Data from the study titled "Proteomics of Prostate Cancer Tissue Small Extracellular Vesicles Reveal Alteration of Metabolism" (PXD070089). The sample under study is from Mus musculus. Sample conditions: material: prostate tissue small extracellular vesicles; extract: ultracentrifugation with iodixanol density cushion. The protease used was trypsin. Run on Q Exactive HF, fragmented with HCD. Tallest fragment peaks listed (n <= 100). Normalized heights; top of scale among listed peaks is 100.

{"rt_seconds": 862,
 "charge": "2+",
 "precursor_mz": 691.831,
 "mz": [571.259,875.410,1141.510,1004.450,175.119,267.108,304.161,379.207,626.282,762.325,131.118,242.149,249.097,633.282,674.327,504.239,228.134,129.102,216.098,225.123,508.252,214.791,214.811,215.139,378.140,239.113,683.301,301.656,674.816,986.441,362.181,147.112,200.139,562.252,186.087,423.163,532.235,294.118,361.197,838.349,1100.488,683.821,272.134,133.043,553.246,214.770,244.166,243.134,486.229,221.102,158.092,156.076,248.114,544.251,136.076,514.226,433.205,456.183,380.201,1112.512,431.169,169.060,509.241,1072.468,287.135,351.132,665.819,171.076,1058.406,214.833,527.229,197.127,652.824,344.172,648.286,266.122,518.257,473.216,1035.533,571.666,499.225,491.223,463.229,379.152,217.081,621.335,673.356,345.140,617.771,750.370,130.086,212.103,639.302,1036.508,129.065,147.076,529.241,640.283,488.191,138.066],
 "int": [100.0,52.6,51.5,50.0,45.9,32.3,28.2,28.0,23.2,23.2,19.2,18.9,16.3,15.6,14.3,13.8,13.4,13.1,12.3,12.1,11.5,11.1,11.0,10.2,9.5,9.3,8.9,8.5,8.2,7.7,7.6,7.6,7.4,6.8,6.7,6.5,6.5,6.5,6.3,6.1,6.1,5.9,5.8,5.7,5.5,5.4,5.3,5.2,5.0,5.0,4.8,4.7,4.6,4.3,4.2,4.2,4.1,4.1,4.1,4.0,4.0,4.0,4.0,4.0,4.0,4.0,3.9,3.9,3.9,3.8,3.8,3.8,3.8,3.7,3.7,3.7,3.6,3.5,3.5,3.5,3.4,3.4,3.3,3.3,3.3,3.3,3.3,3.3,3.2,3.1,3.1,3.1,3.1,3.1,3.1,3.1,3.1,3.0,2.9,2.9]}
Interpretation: IQHELEEAEER
Confidence: tentative, 50%
Not ruled out: LQHELEEAEER (tentative, 50%)
Fragment assignments under the best match: y(1)-NH3 158.092; y(1) 175.119; EL-CO internal 215.139; b(2)-NH3 225.123; HE-CO internal 239.113; b(2) 242.149; EL internal 243.134; HE-H2O internal 249.097; QH internal 266.122; HE internal 267.108; y(2)-NH3 287.135; y(2) 304.161; b(3)-H2O 361.197; b(3)-NH3 362.181; b(3) 379.207; y(3) 433.205; y(4)-H2O 486.229; b(4)-NH3 491.223; y(4) 504.239; b(4) 508.252; y(9)-H2O++ 562.252; y(9)++ 571.259; b(5) 621.335; y(10)-H2O++ 626.282; y(5) 633.282; b(6) 750.370; y(6) 762.325; y(7) 875.410; y(8)-H2O 986.441; y(8) 1004.450; y(9) 1141.510